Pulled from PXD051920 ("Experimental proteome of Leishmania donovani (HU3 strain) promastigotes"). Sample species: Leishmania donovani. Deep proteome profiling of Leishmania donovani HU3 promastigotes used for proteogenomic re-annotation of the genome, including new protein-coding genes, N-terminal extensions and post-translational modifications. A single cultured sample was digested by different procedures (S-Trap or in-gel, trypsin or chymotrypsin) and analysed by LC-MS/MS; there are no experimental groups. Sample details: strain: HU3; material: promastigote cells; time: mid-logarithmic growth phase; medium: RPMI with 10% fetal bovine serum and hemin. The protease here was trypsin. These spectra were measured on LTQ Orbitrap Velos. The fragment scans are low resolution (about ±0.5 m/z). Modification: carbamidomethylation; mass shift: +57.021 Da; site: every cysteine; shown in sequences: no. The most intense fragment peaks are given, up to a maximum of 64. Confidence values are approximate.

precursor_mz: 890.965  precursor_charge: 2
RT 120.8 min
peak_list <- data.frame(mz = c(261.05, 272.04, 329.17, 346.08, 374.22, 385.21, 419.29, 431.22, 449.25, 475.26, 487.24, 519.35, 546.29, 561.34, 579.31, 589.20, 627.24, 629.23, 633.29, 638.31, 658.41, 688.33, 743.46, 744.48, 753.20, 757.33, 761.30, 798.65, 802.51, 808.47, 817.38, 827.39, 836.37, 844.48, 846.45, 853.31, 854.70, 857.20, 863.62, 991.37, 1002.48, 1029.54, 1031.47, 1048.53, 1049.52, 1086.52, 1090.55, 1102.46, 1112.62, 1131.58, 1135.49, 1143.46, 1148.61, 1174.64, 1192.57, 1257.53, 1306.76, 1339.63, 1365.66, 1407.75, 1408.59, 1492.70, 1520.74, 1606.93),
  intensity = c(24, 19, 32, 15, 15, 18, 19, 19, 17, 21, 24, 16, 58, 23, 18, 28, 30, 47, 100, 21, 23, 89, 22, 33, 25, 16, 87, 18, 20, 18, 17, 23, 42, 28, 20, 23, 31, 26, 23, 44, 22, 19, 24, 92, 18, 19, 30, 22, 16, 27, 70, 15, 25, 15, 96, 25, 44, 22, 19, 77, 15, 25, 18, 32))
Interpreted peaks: 546.29: y5; 633.29: y6 +S; 761.30: y7 +Q; 991.37: y9 +VM; 1048.53: y10 +G; 1135.49: y11 +S; 1192.57: y12 +G; 1306.76: y13 +N; 1407.75: y14 +T; 1520.74: y15 +L; 817.38: y16^2 +L; 261.05: b2 +FL; 374.22: b3 +L; 475.26: b4 +T; 589.20: b5 +N; 1148.61: b11; 1492.70: b15; 1606.93: b16 +N; 272.04: y2-NH3; 743.46: y7-H2O; 1031.47: y10-NH3; 1174.64: y12-H2O; 629.23: b6-NH3; 1002.48: b10-H2O; 1131.58: b11-NH3; 346.08: a3; 561.34: a5; 1365.66: a14; 1049.52: y10 iso1; 1408.59: y14 iso1
Assignment: FLLTNGSGVMQSGTVNR
Certainty: very high
Alternatives: n/a
Modifications: none
Elemental formula: C75H125N23O25S
Share of listed intensity explained: 58%
Species: Leishmania donovani
Order not shown by the fragments: V9-M10, G13-V15